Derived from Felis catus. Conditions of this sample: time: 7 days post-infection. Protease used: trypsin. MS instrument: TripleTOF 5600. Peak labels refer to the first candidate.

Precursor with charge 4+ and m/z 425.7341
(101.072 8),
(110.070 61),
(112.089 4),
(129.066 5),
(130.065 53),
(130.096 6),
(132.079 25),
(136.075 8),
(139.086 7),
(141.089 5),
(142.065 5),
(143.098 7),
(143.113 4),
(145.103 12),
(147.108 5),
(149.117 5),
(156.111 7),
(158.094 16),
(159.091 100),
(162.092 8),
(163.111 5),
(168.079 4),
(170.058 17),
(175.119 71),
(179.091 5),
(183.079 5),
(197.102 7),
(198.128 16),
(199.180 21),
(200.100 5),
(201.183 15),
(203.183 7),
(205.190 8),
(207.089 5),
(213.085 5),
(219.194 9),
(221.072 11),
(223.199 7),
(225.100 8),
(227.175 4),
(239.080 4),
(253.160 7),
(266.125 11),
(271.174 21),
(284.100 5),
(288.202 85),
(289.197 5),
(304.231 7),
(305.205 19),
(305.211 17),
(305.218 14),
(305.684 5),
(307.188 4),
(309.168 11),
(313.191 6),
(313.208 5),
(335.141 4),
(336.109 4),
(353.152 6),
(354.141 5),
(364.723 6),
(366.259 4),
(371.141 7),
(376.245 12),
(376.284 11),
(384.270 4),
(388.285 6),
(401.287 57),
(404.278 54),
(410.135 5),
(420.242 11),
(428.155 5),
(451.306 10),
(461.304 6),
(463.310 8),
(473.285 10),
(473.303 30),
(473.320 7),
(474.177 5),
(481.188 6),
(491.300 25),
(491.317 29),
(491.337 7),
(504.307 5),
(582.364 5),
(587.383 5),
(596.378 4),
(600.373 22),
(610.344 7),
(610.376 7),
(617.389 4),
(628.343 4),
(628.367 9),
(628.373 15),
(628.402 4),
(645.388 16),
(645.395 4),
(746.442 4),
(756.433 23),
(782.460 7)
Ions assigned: y1 at 175.12 | y2 at 288.20 | y3 at 401.29 | b1 at 404.28 | b2 at 491.32 | b3 at 628.37 | b4 at 756.43 | y1-NH3 at 158.09 | y2-NH3 at 271.17 | b2-H2O at 473.30 | b3-H2O(2+) at 305.68 | a1 at 376.28 | a2 at 463.31 | a3 at 600.37 | AG internal at 129.07 | SH-CO internal at 197.10 | LI-CO internal at 199.18 | SH-H2O internal at 207.09 | SH internal at 225.10 | LI internal at 227.18 | HQ internal at 266.13 | imm(Q) at 101.07 | imm(H) at 110.07 | imm(W) at 159.09 | cleaved tag at 305.21
Best hit: (itraq8)-VSHQAGDNWLIR 0.99
Calculated monoisotopic mass: 1698.9109 Da; Precursor mass error: -2.1 ppm; Matched intensity: 53%; Bond coverage: 7 of 11; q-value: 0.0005